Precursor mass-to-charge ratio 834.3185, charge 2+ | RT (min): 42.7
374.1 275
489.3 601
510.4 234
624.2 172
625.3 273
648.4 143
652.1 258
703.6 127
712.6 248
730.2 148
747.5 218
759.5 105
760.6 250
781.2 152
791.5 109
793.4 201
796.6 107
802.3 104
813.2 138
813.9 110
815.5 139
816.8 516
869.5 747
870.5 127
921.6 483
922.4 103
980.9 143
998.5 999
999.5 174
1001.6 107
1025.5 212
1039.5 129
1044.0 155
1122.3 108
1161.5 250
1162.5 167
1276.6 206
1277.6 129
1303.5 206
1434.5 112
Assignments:
y4	510.4
y5	625.3
y7	869.5
y8	998.5
y9	1161.5
y10	1276.6
y11²⁺	712.6
b11	1434.5
b3-H2O	374.1
b4-H2O	489.3
b5-H2O	652.1
b10-H2O	1303.5
y7 M+1	870.5
y8 M+1	999.5
y9 M+1	1162.5
y10 M+1	1277.6
Rank 1: EDM[+15.9949]DYEDEDYISK
Confidence: secure, 99%
Mods: oxidation on M3 | Chemical formula: C69H98N14O32S | Intensity explained: 54% | Bond coverage: 8 of 12 | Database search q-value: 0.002 | Protein: Flagellar M-ring protein (fliF, A0A9P3U153) | Species: Clostridioides difficile | Order not fixed by the main ion series: E1-D2, D7-E8, Y10-I11, S12-K13

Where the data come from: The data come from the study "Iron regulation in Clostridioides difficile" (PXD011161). Organism of origin: Clostridioides difficile 050-P50-2011. Sample details: material: cells (cytoplasmic proteome); genotype: wild type; treatment: low iron; dose: 0.2 µM iron; time: exponential growth phase; medium: Clostridium difficile minimal medium (CDMM). For digestion, trypsin was used. Which instrument and fragmentation? LTQ Orbitrap Elite and CID. Fragment masses are of low resolution, good to about 0.5 m/z.